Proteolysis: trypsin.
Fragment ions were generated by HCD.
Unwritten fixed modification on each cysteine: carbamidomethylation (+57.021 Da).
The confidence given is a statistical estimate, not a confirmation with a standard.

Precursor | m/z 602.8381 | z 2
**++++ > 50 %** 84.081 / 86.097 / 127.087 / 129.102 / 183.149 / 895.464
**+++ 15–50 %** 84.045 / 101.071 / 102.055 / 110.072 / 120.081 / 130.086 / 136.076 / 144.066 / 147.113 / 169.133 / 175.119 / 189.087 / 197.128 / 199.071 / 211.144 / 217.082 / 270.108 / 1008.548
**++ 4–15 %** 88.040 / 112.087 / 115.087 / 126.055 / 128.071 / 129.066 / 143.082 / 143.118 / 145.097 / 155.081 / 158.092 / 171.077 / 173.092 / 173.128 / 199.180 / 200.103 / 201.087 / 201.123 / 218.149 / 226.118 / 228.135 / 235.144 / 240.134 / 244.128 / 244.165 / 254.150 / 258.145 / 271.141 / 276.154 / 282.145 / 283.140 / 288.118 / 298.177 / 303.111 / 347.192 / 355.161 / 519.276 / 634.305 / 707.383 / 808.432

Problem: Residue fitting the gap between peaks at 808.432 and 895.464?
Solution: Gap 87.032: serine (S), residue mass 87.032.

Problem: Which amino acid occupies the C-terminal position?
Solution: Arginine, i.e. R.

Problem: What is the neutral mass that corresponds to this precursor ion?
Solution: 1203.662 Da, i.e. (m/z − 1.00728) × 2.

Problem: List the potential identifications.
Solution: VPISTGLQYAR (near certain)

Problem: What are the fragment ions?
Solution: {"84.05": "imm. Q-NH3", "86.10": "imm. L/I", "101.07": "imm. Q", "112.09": "imm. R-NH3", "136.08": "imm. Y", "158.09": "y_1-NH3", "169.13": "a_2", "175.12": "y_1", "197.13": "b_2", "298.18": "internal PIS", "707.38": "y_6", "808.43": "y_7", "895.46": "y_8", "1008.55": "y_9"}

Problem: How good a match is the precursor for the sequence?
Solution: By calculation the m/z is 602.8379, which means an error of +0.4 ppm.

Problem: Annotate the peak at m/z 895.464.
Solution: m/z 895.464, ion y_8, the last 8 residues (STGLQYAR), charge 1+.

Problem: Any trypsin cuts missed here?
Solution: Count: 0.